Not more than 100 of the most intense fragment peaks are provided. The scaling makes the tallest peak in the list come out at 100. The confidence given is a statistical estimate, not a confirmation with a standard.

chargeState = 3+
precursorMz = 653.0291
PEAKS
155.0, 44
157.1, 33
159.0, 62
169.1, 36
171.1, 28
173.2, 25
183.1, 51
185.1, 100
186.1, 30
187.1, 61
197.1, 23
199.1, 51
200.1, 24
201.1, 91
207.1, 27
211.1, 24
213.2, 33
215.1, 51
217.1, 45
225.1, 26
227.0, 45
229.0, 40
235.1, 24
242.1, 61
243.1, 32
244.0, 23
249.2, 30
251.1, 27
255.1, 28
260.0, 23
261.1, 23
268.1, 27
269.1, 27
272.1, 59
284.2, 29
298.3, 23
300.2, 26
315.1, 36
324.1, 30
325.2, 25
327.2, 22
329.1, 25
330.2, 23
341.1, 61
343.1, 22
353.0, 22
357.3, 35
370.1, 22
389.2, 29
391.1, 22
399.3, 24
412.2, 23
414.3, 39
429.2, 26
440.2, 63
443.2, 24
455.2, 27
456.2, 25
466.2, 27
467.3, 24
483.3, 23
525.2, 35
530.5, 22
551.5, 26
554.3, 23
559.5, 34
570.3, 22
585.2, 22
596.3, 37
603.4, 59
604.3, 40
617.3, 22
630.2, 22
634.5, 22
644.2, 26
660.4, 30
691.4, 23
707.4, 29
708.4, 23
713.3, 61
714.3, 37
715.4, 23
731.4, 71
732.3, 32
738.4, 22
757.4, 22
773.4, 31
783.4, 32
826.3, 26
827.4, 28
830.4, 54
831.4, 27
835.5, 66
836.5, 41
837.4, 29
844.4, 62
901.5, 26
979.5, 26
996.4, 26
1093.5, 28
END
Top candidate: PLLMEEISTVLQYVVGR[+10.0083]
Confidence in the match: very strong
PTMs: a heavy SILAC label on R17 | Molecular formula: C82[13C]6H147N17[15N]4O26S | Error: +1.3 ppm | Intensity explained: 25% | Bonds covered: 12 of 16 | Protein: Nuclear pore complex protein Nup205 (NUP205, Q92621) | Precursor neutral mass: 1956.065 Da | Order taken from the database: P1-L2, S8-V10
Annotated peaks: 185.1 is y1, 731.4 is y6, 440.2 is y4, 844.4 is y7, 341.1 is y3, 242.1 is y2, 713.3 is b6, 603.4 is y5, 183.1 is a2, 714.3 is b6 M+1, 732.3 is y6 M+1, 324.1 is b3, 827.4 is y7-NH3, 171.1 is y3²⁺, 455.2 is b4, 996.4 is b9-H2O, 826.3 is b7, 211.1 is b2

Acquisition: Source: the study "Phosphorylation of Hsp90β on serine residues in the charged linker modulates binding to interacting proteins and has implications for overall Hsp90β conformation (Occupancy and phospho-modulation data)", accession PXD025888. Organism of origin: Homo sapiens. Source instrument: Orbitrap Fusion. Fragments were measured at unit resolution, so match them within 0.5 m/z.